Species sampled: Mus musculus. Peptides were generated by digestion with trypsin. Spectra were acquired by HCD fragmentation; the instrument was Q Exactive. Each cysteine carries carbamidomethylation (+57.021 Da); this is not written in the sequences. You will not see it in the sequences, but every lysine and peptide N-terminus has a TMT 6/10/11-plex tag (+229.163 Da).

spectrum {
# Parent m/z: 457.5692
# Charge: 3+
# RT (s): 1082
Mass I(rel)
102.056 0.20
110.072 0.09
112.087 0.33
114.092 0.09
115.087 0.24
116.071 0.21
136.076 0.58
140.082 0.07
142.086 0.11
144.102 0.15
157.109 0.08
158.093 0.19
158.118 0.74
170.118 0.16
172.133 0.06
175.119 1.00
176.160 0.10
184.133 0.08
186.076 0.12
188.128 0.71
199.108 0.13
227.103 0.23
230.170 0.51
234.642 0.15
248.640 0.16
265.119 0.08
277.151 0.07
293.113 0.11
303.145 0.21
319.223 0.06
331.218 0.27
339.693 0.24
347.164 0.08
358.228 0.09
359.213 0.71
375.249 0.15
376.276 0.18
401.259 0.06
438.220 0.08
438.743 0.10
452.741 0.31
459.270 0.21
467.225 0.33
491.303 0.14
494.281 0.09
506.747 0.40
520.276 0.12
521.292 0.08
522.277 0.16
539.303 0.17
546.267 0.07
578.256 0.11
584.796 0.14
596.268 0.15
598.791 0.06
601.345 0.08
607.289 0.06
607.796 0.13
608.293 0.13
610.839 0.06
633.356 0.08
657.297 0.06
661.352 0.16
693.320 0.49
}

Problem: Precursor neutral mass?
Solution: The value is 1369.686 Da, the product of (m/z − 1.00728) and 3.

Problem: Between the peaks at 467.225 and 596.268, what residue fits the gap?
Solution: Observed difference: 129.043. Matching residue: glutamate (E). Residue mass: 129.043.

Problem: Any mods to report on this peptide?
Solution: No, none.

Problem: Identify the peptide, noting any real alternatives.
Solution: EYRPEYER
Match confidence: 99%

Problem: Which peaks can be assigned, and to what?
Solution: 175.119 -> y1, 359.213 -> b1, 136.076 -> immonium Y, 230.170 -> tag ion, 693.320 -> y5, 506.747 -> y7 2+, 467.225 -> y3, 112.087 -> immonium R-NH3, 452.741 -> b5 2+, 331.218 -> a1, 339.693 -> b3 2+, 227.103 -> int PE, 102.056 -> immonium E, 158.093 -> y1-NH3, 522.277 -> b2, 661.352 -> b3-NH3, 596.268 -> y4, 199.108 -> int PE-CO, 578.256 -> y4-H2O, 293.113 -> int EY, 494.281 -> a2, 265.119 -> int EY-CO, 347.164 -> y5 2+, 157.109 -> y1-H2O, 546.267 -> int YRPE, 598.791 -> b7 2+

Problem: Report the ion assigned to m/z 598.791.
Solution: It is b7 2+ at m/z 598.791: the first 7 residues (EYRPEYE), charge 2+.